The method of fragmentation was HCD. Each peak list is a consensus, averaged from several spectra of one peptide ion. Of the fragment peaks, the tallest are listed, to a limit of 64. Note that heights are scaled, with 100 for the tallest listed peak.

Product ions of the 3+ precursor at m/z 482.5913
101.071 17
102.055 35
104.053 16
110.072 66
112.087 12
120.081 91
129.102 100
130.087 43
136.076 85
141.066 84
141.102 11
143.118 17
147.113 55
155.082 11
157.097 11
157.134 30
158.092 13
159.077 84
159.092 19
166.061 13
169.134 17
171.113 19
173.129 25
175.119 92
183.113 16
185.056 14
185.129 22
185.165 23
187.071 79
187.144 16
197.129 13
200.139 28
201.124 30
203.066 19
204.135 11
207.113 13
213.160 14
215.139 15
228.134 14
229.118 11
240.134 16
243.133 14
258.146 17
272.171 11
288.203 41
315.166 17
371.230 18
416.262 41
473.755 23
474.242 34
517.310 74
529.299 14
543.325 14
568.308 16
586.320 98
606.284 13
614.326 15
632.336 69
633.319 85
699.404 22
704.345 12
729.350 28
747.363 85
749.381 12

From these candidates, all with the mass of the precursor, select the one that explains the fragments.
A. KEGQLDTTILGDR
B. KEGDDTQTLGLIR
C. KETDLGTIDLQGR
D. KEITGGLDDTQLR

D, i.e. KEITGGLDDTQLR. Tally of matched b and y ions: 4 for A, 5 for B, 2 for C and 11 for D.

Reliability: confident
Marked peaks:
Imm-Q: 101.071
Imm-E: 102.055
Imm-R-NH3: 112.087
y1-NH3: 158.092
y1: 175.119
internal-GGL: 228.134
b2-H2O: 240.134
b2: 258.146
y2: 288.203
b3: 371.230
y3: 416.262
y4: 517.310
b5: 529.299
b6-H2O: 568.308
b6: 586.320
y5-H2O: 614.326
y5: 632.336
b7: 699.404
y6-H2O: 729.350
y6: 747.363